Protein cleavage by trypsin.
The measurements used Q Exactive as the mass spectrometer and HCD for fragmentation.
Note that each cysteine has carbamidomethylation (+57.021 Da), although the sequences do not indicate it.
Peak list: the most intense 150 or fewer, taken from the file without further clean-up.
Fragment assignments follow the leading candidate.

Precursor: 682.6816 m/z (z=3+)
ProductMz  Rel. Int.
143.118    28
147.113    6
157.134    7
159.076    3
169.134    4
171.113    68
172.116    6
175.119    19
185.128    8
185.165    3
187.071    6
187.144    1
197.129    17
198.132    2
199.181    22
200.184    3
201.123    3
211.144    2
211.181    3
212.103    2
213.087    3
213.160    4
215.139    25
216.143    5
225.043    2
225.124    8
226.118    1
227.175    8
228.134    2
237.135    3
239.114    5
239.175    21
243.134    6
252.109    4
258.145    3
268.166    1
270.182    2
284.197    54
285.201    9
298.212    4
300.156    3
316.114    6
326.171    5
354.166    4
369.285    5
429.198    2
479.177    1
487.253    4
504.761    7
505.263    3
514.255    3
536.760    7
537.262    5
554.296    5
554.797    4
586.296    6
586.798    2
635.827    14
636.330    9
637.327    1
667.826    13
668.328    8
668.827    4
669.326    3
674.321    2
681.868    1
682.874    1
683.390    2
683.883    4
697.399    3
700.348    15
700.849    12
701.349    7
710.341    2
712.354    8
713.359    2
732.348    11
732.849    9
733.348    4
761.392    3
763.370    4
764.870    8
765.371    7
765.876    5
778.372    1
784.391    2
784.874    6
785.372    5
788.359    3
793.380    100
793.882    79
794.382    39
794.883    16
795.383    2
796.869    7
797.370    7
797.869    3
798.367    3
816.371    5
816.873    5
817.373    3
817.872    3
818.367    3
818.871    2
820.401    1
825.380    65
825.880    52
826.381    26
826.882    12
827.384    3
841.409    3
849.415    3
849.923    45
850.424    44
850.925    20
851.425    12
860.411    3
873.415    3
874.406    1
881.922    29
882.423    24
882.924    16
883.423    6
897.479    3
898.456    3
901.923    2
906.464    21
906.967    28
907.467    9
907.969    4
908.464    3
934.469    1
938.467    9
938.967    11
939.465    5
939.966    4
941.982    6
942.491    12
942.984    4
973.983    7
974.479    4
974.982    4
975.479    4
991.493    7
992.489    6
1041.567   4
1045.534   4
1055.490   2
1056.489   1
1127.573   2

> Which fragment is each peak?
mz,ion
143.118,a2
171.113,b2
172.116,b2 13C
175.119,y1
284.197,b3
285.201,b3 13C
298.212,int. ALL
300.156,int. LGE
316.114,int. GEE
429.198,int. LGEE
479.177,int. GEEY
504.761,y9-CH4SO^2+
505.263,y9-CH4SO^2+ 13C
514.255,y4
536.760,y9^2+
537.262,y9^2+ 13C
554.296,y10-CH4SO^2+
554.797,y10-CH4SO^2+ 13C
586.296,y10^2+
586.798,y10^2+ 13C
635.827,y11-CH4SO^2+
636.330,y11-CH4SO^2+ 13C
667.826,y11^2+
668.328,y11^2+ 13C
668.827,y11^2+ 13C2
669.326,y11^2+ 13C3
700.348,y12-CH4SO^2+
700.849,y12-CH4SO^2+ 13C
701.349,y12-CH4SO^2+ 13C2
712.354,y6
713.359,y6 13C
732.348,y12^2+
732.849,y12^2+ 13C
733.348,y12^2+ 13C2
764.870,y13-CH4SO^2+
765.371,y13-CH4SO^2+ 13C
765.876,y13-CH4SO^2+ 13C2
788.359,y13-NH3^2+
793.380,y14-CH4SO^2+
793.882,y14-CH4SO^2+ 13C
794.382,y14-CH4SO^2+ 13C2
794.883,y14-CH4SO^2+ 13C3
796.869,y13^2+
797.370,y13^2+ 13C
797.869,y13^2+ 13C2
798.367,y13^2+ 13C3
816.371,y14-H2O^2+
816.873,y14-H2O^2+ 13C
817.373,y14-H2O^2+ 13C2
817.872,y14-H2O^2+ 13C3
825.380,y14^2+
825.880,y14^2+ 13C
826.381,y14^2+ 13C2
826.882,y14^2+ 13C3
849.923,y15-CH4SO^2+
850.424,y15-CH4SO^2+ 13C
850.925,y15-CH4SO^2+ 13C2
851.425,y15-CH4SO^2+ 13C3
873.415,y15-NH3^2+
881.922,y15^2+
882.423,y15^2+ 13C
882.924,y15^2+ 13C2
883.423,y15^2+ 13C3
906.464,y16-CH4SO^2+
906.967,y16-CH4SO^2+ 13C
907.467,y16-CH4SO^2+ 13C2
907.969,y16-CH4SO^2+ 13C3
938.467,y16^2+
938.967,y16^2+ 13C
939.465,y16^2+ 13C2
939.966,y16^2+ 13C3
941.982,y17-CH4SO^2+
942.491,y17-CH4SO^2+ 13C
942.984,y17-CH4SO^2+ 13C2
973.983,y17^2+
974.479,y17^2+ 13C
974.982,y17^2+ 13C2
975.479,y17^2+ 13C3
1055.490,y9-NH3
1056.489,y9-NH3 13C

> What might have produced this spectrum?
VALLGEEYVGM[Oxidation]RPTMHAR
Match probability: 0.95